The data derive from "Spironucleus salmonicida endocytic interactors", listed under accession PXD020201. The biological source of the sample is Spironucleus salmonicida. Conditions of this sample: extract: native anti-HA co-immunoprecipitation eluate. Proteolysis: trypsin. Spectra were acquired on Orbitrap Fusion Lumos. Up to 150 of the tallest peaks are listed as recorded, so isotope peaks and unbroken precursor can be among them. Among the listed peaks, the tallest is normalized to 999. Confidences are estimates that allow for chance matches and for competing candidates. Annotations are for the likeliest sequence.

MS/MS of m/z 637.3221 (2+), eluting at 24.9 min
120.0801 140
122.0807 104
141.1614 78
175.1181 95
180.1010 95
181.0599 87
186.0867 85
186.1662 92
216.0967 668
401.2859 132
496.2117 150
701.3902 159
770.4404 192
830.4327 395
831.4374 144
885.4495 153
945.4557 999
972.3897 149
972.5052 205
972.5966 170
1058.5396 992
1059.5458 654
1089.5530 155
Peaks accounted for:
945.4557 y8
1058.5396 y9
216.0967 b2
1059.5458 y9 iso1
830.4327 y7
701.3902 y6
831.4374 y7 iso1
401.2859 y3
175.1181 y1
186.0867 int AN
Best match: SQLDEANDLLR
P(correct): 99%
Competing matches: -
Chemical formula: C52H88N16O21; Calculated monoisotopic mass: 1272.6310 Da; Precursor error: -1.1 ppm; Explained intensity: 71%; Bond coverage: 6 of 10; Order not fixed by the main ion series: S1-Q2, A6-D8